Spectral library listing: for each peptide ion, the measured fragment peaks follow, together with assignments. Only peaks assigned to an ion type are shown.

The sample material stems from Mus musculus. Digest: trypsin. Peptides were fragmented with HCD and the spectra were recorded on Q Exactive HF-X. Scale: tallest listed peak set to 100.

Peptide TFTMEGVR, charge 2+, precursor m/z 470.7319
72.08,23 (immonium V)
74.06,15 (a1+)
84.04,10 (immonium E-H2O)
102.06,7 (immonium E)
104.05,4 (immonium M)
112.09,4 (immonium R-NH3)
120.08,53 (immonium F)
158.09,4 (y1-NH3+)
175.12,28 (y1+)
221.13,100 (a2+)
249.12,17 (b2+)
274.19,14 (y2+)
331.21,15 (y3+)
460.25,13 (y4+)
461.72,4 (parent-H2O++)
591.29,11 (y5+)
692.34,33 (y6+)
Posterior probability: 0.99

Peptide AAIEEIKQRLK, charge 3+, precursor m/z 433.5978
101.07,21 (immonium Q)
115.09,38 (a2+)
129.10,100 (y1-H2O+)
130.09,15 (y1-NH3+)
143.08,18 (b2+)
147.11,31 (y1+)
448.78,13 (y7-H2O++)
457.79,14 (y7++)
513.31,17 (y8-H2O++)
513.80,11 (y8-NH3++)
522.31,48 (y8++)
544.36,14 (y4+)
578.85,65 (y9++)
614.37,35 (y10++)
672.45,16 (y5+)
Posterior probability: 0.99